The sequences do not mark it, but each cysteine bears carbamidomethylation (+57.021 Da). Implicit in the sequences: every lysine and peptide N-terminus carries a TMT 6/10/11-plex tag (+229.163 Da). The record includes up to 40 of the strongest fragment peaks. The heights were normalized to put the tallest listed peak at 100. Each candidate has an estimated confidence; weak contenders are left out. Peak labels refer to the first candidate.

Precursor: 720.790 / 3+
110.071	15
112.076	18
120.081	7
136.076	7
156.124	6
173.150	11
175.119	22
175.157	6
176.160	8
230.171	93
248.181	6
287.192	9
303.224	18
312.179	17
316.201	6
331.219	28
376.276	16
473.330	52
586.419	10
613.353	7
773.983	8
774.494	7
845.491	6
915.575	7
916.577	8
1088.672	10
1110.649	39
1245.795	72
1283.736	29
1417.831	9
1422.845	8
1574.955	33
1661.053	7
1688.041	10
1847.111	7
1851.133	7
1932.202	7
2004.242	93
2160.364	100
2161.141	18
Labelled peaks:
- 376.276: y1 +K
- 473.330: y2 +P
- 586.419: y3 +L
- 915.575: y6 +LSE
- 1245.795: b4
- 1574.955: b7 +LSE
- 1688.041: b8 +L
- 2160.364: prec
- 230.171: tag ion
- 916.577: y6 iso1
Peptide: KKWDLSELPK [fairly confident]
Cleavages seen: 4 of 9
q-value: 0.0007
Source protein: Probable ATP-dependent RNA helicase DDX17 (DDX17, Q92841)
Position in protein: 120-129

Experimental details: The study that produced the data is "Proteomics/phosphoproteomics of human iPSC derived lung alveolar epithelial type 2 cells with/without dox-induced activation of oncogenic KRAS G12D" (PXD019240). The sample analysed here came from Homo sapiens. Sample details: strain: iPSC line with NKX2-1 GFP and SFTPC tdTomato reporters; material: iPSC-derived alveolar epithelial type 2 cells; genotype: doxycycline-inducible KRAS G12D in AAVS1; extract: whole proteome; tmt mix: doxycycline vs vehicle. The peptides come from proteins digested with trypsin. Data were collected on Q Exactive HF-X. These are deconvoluted peaks, so an ion of higher charge, the precursor included, can appear at its 1+ m/z.